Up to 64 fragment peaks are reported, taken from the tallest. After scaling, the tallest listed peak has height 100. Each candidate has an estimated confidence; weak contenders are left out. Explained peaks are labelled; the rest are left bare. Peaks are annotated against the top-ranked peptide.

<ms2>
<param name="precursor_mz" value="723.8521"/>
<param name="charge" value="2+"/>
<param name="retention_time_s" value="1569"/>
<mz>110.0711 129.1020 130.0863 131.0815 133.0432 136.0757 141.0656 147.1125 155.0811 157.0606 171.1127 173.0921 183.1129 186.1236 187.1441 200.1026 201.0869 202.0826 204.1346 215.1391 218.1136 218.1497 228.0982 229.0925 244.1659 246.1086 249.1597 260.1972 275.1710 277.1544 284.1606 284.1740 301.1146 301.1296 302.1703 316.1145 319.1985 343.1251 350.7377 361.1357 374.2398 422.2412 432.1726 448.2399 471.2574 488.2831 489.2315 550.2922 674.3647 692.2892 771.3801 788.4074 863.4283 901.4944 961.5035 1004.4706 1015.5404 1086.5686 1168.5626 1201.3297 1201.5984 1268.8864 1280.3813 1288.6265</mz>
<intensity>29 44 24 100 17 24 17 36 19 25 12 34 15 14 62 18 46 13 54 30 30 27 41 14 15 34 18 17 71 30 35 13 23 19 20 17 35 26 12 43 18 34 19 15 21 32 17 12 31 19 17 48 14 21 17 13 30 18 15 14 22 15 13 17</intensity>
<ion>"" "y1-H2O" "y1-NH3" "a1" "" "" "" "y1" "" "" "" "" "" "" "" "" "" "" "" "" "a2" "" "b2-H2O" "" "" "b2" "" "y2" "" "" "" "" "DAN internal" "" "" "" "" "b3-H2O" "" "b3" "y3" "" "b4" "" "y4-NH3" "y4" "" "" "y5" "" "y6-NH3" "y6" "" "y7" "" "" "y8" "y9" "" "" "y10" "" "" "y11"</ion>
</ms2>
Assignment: (cam)-TSDANINWNNLK
Reliability: very likely
Runners-up: -
Mods: carbamidomethylation on the N-terminus
Formula: C61H95N19O22
Matched intensity: 43%
Cleavages seen: 11 of 11
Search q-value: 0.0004
Organism: Bos taurus
Observed mass: 1445.690 Da
Order not shown by the fragments: none

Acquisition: Sample: Homo sapiens. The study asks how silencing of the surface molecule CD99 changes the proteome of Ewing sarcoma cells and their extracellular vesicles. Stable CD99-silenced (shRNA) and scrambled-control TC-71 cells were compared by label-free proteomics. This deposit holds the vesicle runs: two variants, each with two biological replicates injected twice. Conditions of this sample: strain: TC-71; material: extracellular vesicles from cell culture medium; health: Ewing sarcoma; medium: IMDM with 10% vesicle-depleted fetal bovine serum; time: 24 h conditioning; extract: RIPA lysate, tryptic digest. Enzyme used for proteolysis: trypsin. MS used: Q Exactive.